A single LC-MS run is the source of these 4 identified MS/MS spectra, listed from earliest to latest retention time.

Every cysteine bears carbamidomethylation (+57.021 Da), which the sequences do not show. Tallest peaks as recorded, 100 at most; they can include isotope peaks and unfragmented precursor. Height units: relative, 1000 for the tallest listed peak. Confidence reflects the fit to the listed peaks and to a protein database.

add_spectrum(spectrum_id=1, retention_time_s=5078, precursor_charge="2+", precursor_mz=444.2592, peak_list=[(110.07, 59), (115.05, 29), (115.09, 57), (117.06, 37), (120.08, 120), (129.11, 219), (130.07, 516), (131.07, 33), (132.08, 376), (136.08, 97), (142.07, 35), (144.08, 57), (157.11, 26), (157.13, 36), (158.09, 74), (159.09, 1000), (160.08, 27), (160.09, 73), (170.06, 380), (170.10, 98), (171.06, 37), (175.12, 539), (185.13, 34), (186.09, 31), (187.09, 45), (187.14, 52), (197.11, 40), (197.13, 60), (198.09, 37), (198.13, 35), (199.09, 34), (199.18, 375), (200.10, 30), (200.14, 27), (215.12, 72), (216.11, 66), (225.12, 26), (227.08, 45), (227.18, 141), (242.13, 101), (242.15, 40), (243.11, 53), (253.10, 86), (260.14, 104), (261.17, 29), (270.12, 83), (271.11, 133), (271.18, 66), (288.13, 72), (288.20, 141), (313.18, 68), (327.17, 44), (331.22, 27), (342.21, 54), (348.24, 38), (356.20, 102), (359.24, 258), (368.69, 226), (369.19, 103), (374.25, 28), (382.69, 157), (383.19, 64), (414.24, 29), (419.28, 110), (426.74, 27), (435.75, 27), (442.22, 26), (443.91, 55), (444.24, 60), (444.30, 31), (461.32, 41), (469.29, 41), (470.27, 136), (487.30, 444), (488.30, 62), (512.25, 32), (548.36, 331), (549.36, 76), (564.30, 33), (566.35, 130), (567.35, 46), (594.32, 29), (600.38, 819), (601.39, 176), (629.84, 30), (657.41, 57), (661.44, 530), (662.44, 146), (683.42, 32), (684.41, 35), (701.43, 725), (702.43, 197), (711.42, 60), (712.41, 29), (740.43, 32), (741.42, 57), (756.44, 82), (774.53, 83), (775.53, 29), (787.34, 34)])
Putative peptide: WTLQAIR - almost certain
Formula: C41H66N12O10
Share of listed intensity explained: 45%
Protein: Solute carrier family 15 member 2 (SLC15A2, Q16348)
Taxon: Homo sapiens
Measured neutral mass: 886.504 Da
Fragment matches:
157.11  y1-18
157.13  AI-28 internal
158.09  y1-17
159.09  imm W
160.09  imm W isotope
175.12  y1
185.13  AI internal
200.10  QA internal
242.15  LQ internal
260.14  a2
270.12  b2-18
271.18  y2-17
288.13  b2
288.20  y2
313.18  LQA internal
342.21  y3-17
359.24  y3
414.24  TLQA internal
435.75  precursor-17^2
469.29  y4-18
470.27  y4-17
487.30  y4
488.30  y4 isotope
512.25  b4-17
600.38  y5
601.39  y5 isotope
683.42  y6-18
701.43  y6
702.43  y6 isotope

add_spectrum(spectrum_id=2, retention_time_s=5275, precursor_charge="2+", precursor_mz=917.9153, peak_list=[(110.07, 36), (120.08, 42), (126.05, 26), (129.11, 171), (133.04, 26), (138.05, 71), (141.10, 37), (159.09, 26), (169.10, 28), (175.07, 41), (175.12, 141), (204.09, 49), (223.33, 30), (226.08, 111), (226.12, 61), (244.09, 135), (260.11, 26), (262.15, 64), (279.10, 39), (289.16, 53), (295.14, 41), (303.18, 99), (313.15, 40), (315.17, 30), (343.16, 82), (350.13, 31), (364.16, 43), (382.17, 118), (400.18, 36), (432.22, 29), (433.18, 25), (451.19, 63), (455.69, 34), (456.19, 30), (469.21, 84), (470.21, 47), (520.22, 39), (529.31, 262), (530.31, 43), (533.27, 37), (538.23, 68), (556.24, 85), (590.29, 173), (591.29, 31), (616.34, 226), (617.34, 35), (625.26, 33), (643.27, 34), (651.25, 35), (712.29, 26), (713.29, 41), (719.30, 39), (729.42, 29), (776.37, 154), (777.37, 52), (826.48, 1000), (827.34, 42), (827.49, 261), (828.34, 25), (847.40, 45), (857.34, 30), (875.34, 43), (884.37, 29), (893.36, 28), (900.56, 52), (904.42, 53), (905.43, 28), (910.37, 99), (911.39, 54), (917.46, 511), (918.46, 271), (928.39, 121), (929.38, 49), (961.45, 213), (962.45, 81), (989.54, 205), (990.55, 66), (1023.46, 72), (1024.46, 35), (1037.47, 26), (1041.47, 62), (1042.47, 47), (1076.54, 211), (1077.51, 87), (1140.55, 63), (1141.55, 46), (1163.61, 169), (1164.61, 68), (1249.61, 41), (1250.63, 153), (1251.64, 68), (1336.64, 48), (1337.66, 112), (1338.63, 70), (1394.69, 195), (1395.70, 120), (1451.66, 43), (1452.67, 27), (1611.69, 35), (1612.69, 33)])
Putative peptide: SSS(ph)VGSSSSYPISPAVSR - highly likely; SS(ph)SVGSSSSYPISPAVSR - less likely; S(ph)SSVGSSSSYPISPAVSR - less likely
Formula: C73H120N21O32P
Share of listed intensity explained: 42%
Protein: Plectin (PLEC, Q15149)
Taxon: Homo sapiens
Measured neutral mass: 1833.816 Da
Fragment matches (top candidate):
141.10  PA-28 internal
169.10  PA internal
175.07  b2
175.12  y1
244.09  b3-98
262.15  y2
343.16  b4-98
400.18  b5-98
529.31  y5
530.31  y5 isotope
616.34  y6
617.34  y6 isotope
729.42  y7
826.48  y8
827.49  y8 isotope
989.54  y9
990.55  y9 isotope
1163.61  y11
1164.61  y11 isotope
1250.63  y12
1251.64  y12 isotope
1337.66  y13
1394.69  y14
1395.70  y14 isotope

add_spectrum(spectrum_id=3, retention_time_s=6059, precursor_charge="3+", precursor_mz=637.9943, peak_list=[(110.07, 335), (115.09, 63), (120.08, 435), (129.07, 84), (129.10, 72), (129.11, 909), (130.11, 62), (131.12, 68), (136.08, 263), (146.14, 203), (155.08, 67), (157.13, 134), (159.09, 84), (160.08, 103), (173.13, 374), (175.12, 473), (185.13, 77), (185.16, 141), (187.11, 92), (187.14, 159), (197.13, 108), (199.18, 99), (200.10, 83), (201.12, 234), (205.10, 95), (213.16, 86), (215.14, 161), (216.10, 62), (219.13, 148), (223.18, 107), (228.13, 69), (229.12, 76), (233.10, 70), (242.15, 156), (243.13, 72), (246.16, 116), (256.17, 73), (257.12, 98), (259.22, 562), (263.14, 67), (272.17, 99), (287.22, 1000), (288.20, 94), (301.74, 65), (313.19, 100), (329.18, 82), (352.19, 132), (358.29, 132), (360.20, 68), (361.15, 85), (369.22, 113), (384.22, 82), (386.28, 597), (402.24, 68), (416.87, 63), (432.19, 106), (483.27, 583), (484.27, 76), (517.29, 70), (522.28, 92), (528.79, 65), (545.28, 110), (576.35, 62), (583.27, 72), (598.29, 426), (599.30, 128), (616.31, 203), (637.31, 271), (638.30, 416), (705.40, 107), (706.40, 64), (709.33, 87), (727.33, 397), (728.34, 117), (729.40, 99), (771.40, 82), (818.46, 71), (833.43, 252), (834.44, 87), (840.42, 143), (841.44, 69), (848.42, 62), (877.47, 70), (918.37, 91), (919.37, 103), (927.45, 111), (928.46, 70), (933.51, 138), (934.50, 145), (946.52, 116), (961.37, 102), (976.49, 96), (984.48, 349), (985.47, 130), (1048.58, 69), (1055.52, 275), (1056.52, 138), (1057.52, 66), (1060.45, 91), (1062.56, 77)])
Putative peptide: MTQALALQAGSLEDGGPPR - almost certain
Formula: C80H134N24O28S
Share of listed intensity explained: 31%
Protein: Liprin-alpha-3 (PPFIA3, O75145)
Taxon: Homo sapiens
Measured neutral mass: 1910.961 Da
Fragment matches:
175.12  y1
205.10  a2
216.10  AGS internal
233.10  b2
256.17  ALA internal
257.12  QAG internal
272.17  y2
313.19  QAL internal
329.18  AGSL internal
352.19  y3-17
361.15  b3
369.22  y3
384.22  QALA internal
432.19  b4
483.27  y5
484.27  y5 isotope
545.28  b5
598.29  y6
599.30  y6 isotope
616.31  b6
709.33  y7-18
727.33  y7
729.40  b7
840.42  y8
927.45  y9
928.46  y9 isotope
984.48  y10
985.47  y10 isotope
1055.52  y11
1056.52  y11 isotope
1057.52  y11 2nd isotope

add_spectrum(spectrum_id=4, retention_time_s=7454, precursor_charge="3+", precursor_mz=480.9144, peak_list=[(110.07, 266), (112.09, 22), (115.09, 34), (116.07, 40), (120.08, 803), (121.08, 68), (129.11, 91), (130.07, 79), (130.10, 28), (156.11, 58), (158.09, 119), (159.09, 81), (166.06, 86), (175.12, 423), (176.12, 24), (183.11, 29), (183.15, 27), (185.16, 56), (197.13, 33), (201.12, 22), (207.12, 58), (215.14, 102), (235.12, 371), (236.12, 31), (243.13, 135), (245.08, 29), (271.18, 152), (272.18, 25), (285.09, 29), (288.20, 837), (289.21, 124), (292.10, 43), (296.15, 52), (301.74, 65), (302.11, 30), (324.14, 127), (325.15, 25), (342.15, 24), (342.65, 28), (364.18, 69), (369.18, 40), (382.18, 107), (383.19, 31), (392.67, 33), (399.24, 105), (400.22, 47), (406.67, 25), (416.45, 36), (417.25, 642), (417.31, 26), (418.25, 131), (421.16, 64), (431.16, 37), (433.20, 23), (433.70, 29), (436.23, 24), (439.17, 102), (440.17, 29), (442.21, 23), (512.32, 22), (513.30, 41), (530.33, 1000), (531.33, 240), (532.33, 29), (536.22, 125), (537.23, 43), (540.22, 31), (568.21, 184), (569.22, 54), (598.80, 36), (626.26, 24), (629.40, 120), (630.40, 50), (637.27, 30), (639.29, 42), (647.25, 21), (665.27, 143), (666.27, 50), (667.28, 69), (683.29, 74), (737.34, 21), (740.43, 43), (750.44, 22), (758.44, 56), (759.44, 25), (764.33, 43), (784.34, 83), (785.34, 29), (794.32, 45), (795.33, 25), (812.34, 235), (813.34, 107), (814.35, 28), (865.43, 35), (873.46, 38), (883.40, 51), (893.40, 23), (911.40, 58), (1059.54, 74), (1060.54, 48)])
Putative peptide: FPHWDEVLELR - almost certain
Formula: C68H97N17O18
Share of listed intensity explained: 84%
Protein: RasGAP-activating-like protein 1 (RASAL1, O95294)
Taxon: Homo sapiens
Measured neutral mass: 1439.721 Da
Fragment matches:
110.07  imm H
112.09  imm R-17
120.08  imm F
121.08  imm F isotope
158.09  y1-17
159.09  imm W
175.12  y1
176.12  y1 isotope
207.12  PH-28 internal
215.14  LE-28 internal
235.12  PH internal
236.12  PH internal isotope
243.13  LE internal
245.08  DE internal
271.18  y2-17
272.18  y2-17 isotope
288.20  y2
289.21  y2 isotope
296.15  HW-28 internal
302.11  WD internal
324.14  HW internal
325.15  HW internal isotope
342.15  b5^2
364.18  b3-18
382.18  b3
399.24  y3-18
400.22  y3-17
406.67  b6^2
417.25  y3
418.25  y3 isotope
431.16  WDE internal
439.17  HWD internal
440.17  HWD internal isotope
512.32  y4-18
513.30  y4-17
530.33  y4
531.33  y4 isotope
532.33  y4 2nd isotope
536.22  PHWD internal
537.23  PHWD internal isotope
598.80  y9^2
629.40  y5
630.40  y5 isotope
665.27  PHWDE internal
666.27  PHWDE internal isotope
683.29  b5
740.43  y6-18
758.44  y6
759.44  y6 isotope
764.33  PHWDEV internal
784.34  a6
785.34  a6 isotope
794.32  b6-18
795.33  b6-18 isotope
812.34  b6
813.34  b6 isotope
814.35  b6 2nd isotope
873.46  y7
883.40  a7
893.40  b7-18
911.40  b7
1059.54  y8
1060.54  y8 isotope

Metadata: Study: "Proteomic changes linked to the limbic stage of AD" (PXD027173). The sample was obtained from Homo sapiens. Postmortem brain regions affected in the limbic stage of Alzheimer's disease (Braak III-IV) were compared with control brains by global proteomics, acetylation stoichiometry and phosphoproteomics. The regions are total hippocampus, CA1, entorhinal cortex and perirhinal cortex. Only 7 runs are deposited here, all from Alzheimer's disease tissue, mostly phosphoproteome runs. Sample details: material: brain tissue, entorhinal cortex; clinical group: Alzheimer's disease (Braak stage III-IV); extract: NAS-d3 chemical acetylation, unenriched peptides (global proteome and acetylome). Cleaved with trypsin. Tandem mass spectra were obtained on Q Exactive HF by means of HCD fragmentation.